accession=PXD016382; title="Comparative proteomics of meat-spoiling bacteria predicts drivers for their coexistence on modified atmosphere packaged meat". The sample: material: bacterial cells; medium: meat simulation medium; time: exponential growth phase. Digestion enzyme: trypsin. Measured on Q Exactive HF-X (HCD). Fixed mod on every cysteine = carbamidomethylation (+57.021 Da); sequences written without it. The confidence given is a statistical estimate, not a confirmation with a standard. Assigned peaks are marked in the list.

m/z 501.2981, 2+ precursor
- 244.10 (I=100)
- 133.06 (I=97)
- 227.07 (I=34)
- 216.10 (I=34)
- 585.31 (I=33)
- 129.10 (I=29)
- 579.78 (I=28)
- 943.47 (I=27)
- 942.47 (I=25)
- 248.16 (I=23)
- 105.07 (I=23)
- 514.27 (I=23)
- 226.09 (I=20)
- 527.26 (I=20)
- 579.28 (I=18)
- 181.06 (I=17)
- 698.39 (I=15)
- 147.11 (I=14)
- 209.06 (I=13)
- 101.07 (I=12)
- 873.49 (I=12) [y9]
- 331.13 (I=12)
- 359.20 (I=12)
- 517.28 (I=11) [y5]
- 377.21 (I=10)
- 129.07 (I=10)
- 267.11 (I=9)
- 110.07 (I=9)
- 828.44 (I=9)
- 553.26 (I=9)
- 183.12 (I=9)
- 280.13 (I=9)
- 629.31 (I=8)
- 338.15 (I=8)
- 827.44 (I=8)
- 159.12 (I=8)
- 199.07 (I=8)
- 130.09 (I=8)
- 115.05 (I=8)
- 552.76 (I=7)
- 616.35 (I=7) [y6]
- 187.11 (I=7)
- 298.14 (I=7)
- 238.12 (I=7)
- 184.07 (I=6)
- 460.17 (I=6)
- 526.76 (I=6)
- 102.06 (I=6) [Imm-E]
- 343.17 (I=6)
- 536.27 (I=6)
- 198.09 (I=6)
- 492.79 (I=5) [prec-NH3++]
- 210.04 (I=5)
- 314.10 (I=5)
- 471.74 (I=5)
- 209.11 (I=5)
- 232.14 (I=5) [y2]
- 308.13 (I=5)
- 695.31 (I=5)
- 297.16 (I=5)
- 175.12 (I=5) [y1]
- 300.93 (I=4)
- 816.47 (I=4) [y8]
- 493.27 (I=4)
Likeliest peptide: KGSLVGVEGR
Chance of being right: 0.90
Calculated monoisotopic mass: 1000.5665 Da
Precursor mass error: +15.1 ppm
Observed mass: 1000.582 Da
Residues whose order the peaks leave open: S3-L4, G6-E8
Probable second peptide in the scan: DQVSQDEIAHETK, 3+, precursor 500.58. Ions: 147.11 (y1), 244.10 (b2), 248.16 (y2), 343.17 (b3), 377.21 (y3), 514.27 (y4), 585.31 (y5), 698.39 (y6), 827.44 (y7), 942.47 (y8)